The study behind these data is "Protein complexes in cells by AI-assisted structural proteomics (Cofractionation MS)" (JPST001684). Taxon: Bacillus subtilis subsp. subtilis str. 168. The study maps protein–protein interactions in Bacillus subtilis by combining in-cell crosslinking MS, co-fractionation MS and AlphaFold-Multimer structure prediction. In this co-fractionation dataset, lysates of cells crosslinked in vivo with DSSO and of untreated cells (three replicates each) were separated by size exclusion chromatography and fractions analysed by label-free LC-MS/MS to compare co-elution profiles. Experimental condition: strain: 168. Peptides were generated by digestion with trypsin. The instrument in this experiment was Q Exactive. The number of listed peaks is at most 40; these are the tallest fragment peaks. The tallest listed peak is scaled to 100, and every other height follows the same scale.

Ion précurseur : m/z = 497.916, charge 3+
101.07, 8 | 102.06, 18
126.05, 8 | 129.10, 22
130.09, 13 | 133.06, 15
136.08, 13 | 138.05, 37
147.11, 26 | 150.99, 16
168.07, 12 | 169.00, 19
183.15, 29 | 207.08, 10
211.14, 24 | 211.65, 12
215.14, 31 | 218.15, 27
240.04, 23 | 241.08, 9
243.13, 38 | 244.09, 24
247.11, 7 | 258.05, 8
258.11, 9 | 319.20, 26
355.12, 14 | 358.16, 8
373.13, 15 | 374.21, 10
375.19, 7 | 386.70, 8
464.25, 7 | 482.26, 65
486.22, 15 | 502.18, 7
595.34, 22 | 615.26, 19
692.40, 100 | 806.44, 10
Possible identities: {"IEDQEANPLYTAK": "very strong, 99%"}
PTMs: none
Backbone bonds with an ion: 11 of 12
Protein: Phenylalanine--tRNA ligase beta subunit (pheT, P17922)
Location: 216-228
Neutral mass: 1490.726 Da
Annotation: imm Q 101.07, imm E 102.06, y1-H2O 129.10, y1-NH3 130.09, imm Y 136.08, y1 147.11, internal-PL-CO 183.15, internal-PL 211.14, a2 215.14, y2 218.15, b2 243.13, internal-DQ 244.09, internal-QE 258.11, y3 319.20, internal-EDQ-H2O 355.12, b3 358.16, internal-EDQ 373.13, internal-PLY 374.21, y4-H2O 464.25, y4 482.26, b4 486.22, internal-EDQE 502.18, y5 595.34, b5 615.26, y6 692.40, y7 806.44